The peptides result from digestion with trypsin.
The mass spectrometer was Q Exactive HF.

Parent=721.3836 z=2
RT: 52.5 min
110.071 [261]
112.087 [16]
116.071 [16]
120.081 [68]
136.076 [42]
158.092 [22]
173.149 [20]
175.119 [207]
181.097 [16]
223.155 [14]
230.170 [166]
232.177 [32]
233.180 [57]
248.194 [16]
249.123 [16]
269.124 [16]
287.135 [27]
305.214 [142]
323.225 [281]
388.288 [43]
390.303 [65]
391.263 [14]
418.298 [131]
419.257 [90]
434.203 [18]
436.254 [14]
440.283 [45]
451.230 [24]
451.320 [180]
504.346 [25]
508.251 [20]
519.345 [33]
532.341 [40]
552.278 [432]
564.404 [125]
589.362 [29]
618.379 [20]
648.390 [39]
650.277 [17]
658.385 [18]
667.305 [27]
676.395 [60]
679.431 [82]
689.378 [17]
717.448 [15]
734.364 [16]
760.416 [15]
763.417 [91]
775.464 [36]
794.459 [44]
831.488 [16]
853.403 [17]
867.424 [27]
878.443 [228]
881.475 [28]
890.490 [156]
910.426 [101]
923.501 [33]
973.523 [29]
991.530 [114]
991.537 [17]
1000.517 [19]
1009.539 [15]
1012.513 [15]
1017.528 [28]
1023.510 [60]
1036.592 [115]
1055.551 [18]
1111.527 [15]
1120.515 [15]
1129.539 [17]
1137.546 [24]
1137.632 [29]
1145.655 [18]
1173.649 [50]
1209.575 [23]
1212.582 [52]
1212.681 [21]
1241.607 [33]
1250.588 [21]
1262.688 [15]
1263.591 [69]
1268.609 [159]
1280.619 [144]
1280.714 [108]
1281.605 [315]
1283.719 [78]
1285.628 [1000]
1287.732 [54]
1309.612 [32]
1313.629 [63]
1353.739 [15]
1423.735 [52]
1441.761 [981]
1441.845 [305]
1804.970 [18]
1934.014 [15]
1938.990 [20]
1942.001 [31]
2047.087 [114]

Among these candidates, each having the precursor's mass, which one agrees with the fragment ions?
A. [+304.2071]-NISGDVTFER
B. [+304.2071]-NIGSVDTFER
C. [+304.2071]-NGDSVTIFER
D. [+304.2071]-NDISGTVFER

Answer: B, [+304.2071]-NIGSVDTFER. How many b and y ions match? 10 for A, 14 for B, 6 for C and 5 for D.

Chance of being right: 0.99
Assignments: y1 = 175.119; y3 = 451.230; y4 = 552.278; y5 = 667.305; y7 = 853.403; y8 = 910.426; y9 = 1023.510; b1 = 419.257; b2 = 532.341; b3 = 589.362; b4 = 676.395; b5 = 775.464; b6 = 890.490; b7 = 991.537; y1-NH3 = 158.092; y2-NH3 = 287.135; y3-NH3 = 434.203; y5-NH3 = 650.277; b4-H2O = 658.385; b7-H2O = 973.523; a1 = 391.263; a2 = 504.346; p = 1441.761; Imm-R-NH3 = 112.087; Imm-F = 120.081; intact tag = 305.214